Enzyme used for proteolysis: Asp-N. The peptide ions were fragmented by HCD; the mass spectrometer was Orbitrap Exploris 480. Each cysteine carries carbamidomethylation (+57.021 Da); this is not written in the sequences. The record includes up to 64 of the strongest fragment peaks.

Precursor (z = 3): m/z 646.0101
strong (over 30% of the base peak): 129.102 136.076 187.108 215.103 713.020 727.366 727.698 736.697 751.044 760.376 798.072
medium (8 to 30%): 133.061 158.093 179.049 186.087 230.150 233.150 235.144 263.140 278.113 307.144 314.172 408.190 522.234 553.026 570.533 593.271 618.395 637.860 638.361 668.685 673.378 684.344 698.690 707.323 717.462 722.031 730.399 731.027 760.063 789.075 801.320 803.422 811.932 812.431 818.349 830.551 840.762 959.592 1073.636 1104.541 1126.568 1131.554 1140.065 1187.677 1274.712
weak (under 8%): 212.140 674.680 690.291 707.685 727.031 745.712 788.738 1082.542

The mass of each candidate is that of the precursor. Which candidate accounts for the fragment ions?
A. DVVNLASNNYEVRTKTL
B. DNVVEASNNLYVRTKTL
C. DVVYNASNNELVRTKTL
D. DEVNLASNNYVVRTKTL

It's C: DVVYNASNNELVRTKTL. A count of matched b and y ions gives 6 for A, 3 for B, 14 for C and 3 for D.

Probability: 99%
Assigned peaks: 136.08 [immonium Y] | 187.11 [a2] | 215.10 [b2] | 233.15 [y2] | 314.17 [b3] | 618.40 [y5] | 637.86 [y11++] | 638.36 [y11++ iso1] | 673.38 [y12++] | 717.46 [y6] | 730.40 [y13++] | 803.42 [y14-NH3++] | 811.93 [y14++] | 812.43 [y14++ iso1] | 830.55 [y7] | 959.59 [y8] | 1073.64 [y9] | 1187.68 [y10] | 1274.71 [y11]